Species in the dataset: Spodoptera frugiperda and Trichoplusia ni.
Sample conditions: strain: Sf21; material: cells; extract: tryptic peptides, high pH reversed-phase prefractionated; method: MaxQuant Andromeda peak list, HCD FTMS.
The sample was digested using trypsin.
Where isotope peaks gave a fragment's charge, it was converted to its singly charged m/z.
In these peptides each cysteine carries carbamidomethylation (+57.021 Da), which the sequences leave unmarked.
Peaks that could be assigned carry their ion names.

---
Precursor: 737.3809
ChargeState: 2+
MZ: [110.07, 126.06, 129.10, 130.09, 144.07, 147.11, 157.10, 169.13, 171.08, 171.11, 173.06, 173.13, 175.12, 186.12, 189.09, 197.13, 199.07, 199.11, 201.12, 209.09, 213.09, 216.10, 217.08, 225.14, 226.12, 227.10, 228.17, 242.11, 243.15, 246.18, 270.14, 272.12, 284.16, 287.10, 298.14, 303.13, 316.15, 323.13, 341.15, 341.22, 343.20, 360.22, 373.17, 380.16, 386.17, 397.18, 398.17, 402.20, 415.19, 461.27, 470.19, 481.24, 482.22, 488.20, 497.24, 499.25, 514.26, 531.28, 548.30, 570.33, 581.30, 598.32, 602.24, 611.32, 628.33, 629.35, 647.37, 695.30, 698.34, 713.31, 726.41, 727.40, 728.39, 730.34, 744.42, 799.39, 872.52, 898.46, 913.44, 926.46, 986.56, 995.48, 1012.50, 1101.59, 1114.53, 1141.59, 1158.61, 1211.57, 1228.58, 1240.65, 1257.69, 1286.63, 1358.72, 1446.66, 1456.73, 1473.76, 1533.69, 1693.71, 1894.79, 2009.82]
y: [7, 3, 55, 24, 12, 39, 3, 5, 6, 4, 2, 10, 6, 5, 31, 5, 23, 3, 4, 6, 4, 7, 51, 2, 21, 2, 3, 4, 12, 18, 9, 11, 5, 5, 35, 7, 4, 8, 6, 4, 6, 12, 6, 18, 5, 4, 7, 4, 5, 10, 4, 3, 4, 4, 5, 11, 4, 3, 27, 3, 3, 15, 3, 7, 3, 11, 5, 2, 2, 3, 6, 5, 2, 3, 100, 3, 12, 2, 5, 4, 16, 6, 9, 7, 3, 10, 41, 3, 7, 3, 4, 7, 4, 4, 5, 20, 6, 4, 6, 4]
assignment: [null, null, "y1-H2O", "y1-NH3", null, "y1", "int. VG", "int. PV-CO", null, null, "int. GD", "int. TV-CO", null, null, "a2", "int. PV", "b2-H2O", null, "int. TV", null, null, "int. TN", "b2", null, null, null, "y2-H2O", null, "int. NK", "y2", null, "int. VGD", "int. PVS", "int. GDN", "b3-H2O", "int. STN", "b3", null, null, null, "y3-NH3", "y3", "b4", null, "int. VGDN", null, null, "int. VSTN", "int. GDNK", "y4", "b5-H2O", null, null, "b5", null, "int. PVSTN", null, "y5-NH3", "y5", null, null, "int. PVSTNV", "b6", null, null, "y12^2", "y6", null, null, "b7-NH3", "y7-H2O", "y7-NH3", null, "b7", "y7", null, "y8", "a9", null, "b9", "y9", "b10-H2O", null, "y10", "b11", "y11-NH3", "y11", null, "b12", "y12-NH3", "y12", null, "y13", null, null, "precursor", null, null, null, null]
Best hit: DTVGDNKPVSTNVK
Assignment confidence: 0.99
Close rivals: none close
Chemical formula: C61H104N18O24
Precursor mass error: +0.1 ppm
Intensity explained: 76%
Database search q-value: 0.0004
Observed mass: 1472.747 Da
Order taken from the database: none